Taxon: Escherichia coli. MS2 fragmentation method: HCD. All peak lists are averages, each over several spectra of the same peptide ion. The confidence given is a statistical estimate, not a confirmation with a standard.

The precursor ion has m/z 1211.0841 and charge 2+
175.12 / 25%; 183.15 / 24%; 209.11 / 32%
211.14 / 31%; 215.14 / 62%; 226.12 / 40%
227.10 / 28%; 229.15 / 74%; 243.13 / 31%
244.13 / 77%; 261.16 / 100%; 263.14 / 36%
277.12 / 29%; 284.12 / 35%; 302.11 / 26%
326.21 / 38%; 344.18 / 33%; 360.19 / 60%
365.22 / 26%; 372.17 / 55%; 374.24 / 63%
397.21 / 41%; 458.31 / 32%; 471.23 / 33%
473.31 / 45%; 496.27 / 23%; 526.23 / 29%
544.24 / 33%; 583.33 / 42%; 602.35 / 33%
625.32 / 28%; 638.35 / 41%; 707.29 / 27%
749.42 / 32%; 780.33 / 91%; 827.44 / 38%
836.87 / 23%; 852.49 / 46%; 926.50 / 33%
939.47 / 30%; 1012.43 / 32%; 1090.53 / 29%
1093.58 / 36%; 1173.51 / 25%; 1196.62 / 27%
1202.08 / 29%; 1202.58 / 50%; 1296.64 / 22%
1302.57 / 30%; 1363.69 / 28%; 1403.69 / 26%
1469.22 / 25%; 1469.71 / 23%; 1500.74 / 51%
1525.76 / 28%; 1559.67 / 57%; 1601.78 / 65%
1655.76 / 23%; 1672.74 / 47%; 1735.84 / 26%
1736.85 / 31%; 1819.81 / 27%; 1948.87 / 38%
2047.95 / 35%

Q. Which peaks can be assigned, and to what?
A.
261.16: y2
374.24: y3
473.31: y4
602.35: y5
749.42: y6
1363.69: y11
1500.74: y12
1601.78: y13
939.47: y15++
243.13: b2
544.24: b4
707.29: b5
1173.51: b9
1302.57: b10
1559.67: b12
780.33: b12++
1672.74: b13
836.87: b13++
1819.81: b14
1948.87: b15
2047.95: b16
244.13: y2-NH3
526.23: b4-H2O
1655.76: b13-NH3
215.14: a2
1202.08: p-H2O++
1202.58: p-NH3++
277.12: int(FE)
302.11: int(WD)

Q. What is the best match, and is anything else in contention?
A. EIWDYLTHDEQELFEVINK, probability 0.98

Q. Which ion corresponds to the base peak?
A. m/z 261.16: y2, the last 2 residues (NK), charge 1+.

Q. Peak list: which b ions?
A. b2, b4, b5, b9, b10, b12, b13, b14, b15 and b16.

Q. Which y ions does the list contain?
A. y2, y3, y4, y5, y6, y11, y12, y13 and y15.

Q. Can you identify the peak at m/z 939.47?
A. m/z 939.47 is identified as y15++, representing the last 15 residues (YLTHDEQELFEVINK), charge 2+.